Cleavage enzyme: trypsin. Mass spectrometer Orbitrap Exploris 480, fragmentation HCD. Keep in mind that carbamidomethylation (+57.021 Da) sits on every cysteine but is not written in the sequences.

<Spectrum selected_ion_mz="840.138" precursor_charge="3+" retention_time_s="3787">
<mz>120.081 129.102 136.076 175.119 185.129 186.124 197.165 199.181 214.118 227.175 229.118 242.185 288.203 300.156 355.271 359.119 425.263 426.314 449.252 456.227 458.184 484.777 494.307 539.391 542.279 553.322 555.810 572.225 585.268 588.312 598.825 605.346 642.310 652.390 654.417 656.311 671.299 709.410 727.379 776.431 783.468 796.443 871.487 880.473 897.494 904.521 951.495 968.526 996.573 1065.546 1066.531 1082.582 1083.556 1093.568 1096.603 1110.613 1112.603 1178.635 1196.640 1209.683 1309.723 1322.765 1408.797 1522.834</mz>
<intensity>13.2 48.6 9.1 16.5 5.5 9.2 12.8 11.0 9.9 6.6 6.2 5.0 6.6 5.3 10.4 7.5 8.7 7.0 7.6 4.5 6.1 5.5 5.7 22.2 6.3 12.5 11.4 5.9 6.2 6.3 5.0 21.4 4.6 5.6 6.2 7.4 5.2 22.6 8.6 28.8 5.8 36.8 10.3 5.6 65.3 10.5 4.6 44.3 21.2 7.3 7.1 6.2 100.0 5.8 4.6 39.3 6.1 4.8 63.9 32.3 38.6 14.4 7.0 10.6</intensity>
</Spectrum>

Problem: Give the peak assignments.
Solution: y1 175.119 | internal-IA 185.129 | internal-NV-CO 186.124 | internal-II-CO 199.181 | internal-NV 214.118 | internal-II 227.175 | internal-ID 229.118 | b2 242.185 | y2 288.203 | internal-AID 300.156 | b3 355.271 | internal-DEN 359.119 | y3 425.263 | b8 2+ 449.252 | b5 539.391 | y10 2+ 542.279 | y4 553.322 | b10 2+ 555.810 | y11 2+ 598.825 | b11 2+ 605.346 | y5 652.390 | b6 654.417 | y6 709.410 | b7 783.468 | y7 796.443 | b8-NH3 880.473 | b8 897.494 | y9-NH3 951.495 | y9 968.526 | b9 996.573 | y10-H2O 1065.546 | y10-NH3 1066.531 | y20 2+ 1082.582 | y10 1083.556 | b10 1110.613 | y11-H2O 1178.635 | y11 1196.640 | b11 1209.683 | y12 1309.723 | b12 1322.765 | y13 1408.797 | y14 1522.834

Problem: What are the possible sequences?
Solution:
- KIIAIDENVNVLIDATSGVQHLR, probability 99%